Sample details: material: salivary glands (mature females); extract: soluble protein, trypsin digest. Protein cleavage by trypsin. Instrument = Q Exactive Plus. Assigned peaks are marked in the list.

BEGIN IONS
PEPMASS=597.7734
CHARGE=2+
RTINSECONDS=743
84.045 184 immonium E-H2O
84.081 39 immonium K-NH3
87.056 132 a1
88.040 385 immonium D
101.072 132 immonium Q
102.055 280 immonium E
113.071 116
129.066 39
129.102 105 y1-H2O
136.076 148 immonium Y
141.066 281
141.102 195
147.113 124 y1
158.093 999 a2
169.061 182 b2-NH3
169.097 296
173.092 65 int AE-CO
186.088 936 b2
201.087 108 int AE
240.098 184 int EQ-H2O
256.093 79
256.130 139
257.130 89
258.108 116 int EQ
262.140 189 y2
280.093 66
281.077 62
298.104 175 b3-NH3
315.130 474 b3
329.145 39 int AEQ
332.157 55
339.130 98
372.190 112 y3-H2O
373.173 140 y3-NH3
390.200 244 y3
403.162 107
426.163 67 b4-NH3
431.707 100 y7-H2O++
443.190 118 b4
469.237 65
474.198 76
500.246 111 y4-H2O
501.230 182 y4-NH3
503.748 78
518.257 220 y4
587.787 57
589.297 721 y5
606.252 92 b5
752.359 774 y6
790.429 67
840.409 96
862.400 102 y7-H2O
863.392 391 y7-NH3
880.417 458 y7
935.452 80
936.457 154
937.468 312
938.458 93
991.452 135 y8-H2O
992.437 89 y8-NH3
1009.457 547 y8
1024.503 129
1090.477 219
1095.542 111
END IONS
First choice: NAEQYAQQDK (prob. 0.99)
Mods: none; Formula: C49H75N15O20; Theoretical neutral mass: 1193.5313 Da; Share of listed intensity explained: 75%; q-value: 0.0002; Measured neutral mass: 1193.532 Da